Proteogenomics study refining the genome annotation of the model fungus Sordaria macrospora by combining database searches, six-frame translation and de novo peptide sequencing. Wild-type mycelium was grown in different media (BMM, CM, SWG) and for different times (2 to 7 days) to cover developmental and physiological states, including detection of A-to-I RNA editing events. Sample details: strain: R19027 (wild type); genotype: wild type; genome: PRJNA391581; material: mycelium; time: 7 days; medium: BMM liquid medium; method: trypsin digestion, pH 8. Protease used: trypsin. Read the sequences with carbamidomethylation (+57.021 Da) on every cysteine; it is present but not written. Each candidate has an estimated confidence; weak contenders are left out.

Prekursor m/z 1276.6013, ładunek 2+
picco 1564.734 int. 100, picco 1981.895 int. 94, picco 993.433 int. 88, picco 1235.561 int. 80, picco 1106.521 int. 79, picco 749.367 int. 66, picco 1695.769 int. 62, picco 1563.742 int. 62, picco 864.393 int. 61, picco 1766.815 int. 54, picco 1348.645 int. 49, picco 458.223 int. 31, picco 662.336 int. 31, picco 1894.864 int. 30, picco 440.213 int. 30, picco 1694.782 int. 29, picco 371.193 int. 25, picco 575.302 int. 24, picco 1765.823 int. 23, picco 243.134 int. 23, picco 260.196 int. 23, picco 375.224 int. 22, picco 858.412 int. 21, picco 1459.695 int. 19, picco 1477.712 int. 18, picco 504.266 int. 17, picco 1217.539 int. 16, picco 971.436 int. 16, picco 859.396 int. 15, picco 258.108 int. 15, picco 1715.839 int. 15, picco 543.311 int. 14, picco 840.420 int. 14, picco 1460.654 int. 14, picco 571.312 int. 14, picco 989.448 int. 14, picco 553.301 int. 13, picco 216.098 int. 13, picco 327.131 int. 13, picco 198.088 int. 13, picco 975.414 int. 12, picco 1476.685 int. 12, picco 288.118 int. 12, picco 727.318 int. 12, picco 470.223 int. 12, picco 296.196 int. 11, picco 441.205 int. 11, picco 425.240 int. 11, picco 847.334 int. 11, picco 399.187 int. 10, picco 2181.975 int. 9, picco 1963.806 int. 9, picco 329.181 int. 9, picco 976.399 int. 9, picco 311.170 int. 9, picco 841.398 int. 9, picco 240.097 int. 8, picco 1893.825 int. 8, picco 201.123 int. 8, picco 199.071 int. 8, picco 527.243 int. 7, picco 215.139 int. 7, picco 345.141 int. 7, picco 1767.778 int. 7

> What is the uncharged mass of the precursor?
Neutral mass: 2551.188 Da; formula: (m/z − 1.00728) × 2.

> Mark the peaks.
260.196: y2 +LK
375.224: y3 +D
504.266: y4 +E
575.302: y5 +A
662.336: y6 +S
749.367: y7 +S
864.393: y8 +D
993.433: y9 +E
1106.521: y10 +I
1235.561: y11 +E
1348.645: y12 +L
1476.685: y13 +Q
1563.742: y14 +S
1694.782: y15 +M
1765.823: y16 +A
1894.864: y17 +E
1981.895: y18 +S
2181.975: y20 +SL
243.134: b2 +IE
371.193: b3 +Q
458.223: b4 +S
571.312: b5 +L
858.412: b8 +SEA
989.448: b9 +M
975.414: y9-H2O
976.399: y9-NH3
1217.539: y11-H2O
1459.695: y13-NH3
440.213: b4-H2O
553.301: b5-H2O
840.420: b8-H2O
841.398: b8-NH3
971.436: b9-H2O
215.139: a2
543.311: a5
198.088: int(QS-H2O)
201.123: int(SL)
216.098: int(QS)
240.097: int(EQ-H2O)
258.108: int(EQ)
288.118: int(SEA)
311.170: int(QSL-H2O)
327.131: int(EQS-H2O)
329.181: int(QSL)
345.141: int(EQS)
1564.734: y14 isotope

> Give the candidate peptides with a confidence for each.
- IEQSLSEAMSQLEIEDSSAEDLK (prob. 99%)